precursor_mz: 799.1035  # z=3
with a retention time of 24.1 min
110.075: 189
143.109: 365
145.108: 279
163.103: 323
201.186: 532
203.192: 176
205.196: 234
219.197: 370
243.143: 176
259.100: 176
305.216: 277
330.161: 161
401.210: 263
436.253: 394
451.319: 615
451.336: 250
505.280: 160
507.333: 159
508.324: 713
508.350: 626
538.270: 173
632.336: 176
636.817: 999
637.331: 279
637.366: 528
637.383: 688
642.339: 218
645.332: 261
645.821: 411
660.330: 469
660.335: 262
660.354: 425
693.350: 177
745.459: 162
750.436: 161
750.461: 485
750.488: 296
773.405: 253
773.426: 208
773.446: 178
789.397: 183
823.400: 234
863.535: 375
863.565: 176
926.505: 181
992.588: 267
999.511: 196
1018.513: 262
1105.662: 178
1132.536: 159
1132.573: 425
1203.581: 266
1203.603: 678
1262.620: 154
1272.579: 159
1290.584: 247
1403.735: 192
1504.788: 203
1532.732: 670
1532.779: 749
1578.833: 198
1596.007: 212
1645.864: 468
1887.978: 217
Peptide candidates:
- [+304.2054]-MSHISTGGGASLELLEGK[+304.2054] 99%
Chemical formula: C89[13C]14H175N27[15N]2O33S
Calculated monoisotopic mass: 2394.3038 Da
Bonds covered: 14 of 17
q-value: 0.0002
Precursor neutral mass: 2394.289 Da
Order not fixed by the main ion series: S2-H3, S5-G7
Peak identities:
b11-H2O^2+ 636.817
b13 1532.779
y3 637.383
b10 1203.603
y1 451.319
y4 750.461
b14 1645.864
b9 1132.573
b11^2+ 645.821
b1 436.253
y6 992.588
b3 660.335
b7 1018.513
b3-H2O 642.339
b16 1887.978
b4 773.426
b12 1403.735
y7 1105.662
b12-H2O^2+ 693.350
y5 863.565
b8^2+ 538.270
b2-H2O 505.280

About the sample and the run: Sampled organism(s): Arachis hypogaea. Sample conditions: run type: fraction series; material: shell; extract: high-pH reversed-phase peptide fraction; itraq channels: mixed treatment conditions. The protease here was trypsin. Note that the instrument was TripleTOF 5600.